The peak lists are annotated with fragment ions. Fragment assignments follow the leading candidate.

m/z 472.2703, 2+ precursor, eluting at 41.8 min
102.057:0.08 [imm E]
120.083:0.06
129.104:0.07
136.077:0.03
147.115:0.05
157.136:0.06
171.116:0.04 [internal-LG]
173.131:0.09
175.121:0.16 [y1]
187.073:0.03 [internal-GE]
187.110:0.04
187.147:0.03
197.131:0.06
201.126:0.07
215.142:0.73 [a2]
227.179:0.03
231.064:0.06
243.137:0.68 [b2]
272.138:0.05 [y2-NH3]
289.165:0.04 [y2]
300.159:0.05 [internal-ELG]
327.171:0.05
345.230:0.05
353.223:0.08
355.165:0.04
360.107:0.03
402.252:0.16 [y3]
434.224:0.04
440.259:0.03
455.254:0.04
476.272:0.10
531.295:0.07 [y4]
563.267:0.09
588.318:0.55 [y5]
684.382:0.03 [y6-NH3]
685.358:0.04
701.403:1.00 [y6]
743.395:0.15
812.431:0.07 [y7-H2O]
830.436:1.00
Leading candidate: IELGELNR [99%]
Modifications: none | Formula: C40H70N12O14 | Precursor error: +13.3 ppm | Bonds covered: 6 of 7 | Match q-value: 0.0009 | Protein match: Tagatose-6-phosphate kinase (pfkB, A0AAW9JNJ3) | Position in protein: 20-27 | Protein's organism: Carnobacterium maltaromaticum | Measured neutral mass: 942.526 Da

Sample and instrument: Enzyme: trypsin. The instrument in this experiment was Q Exactive HF-X; ions were fragmented by HCD.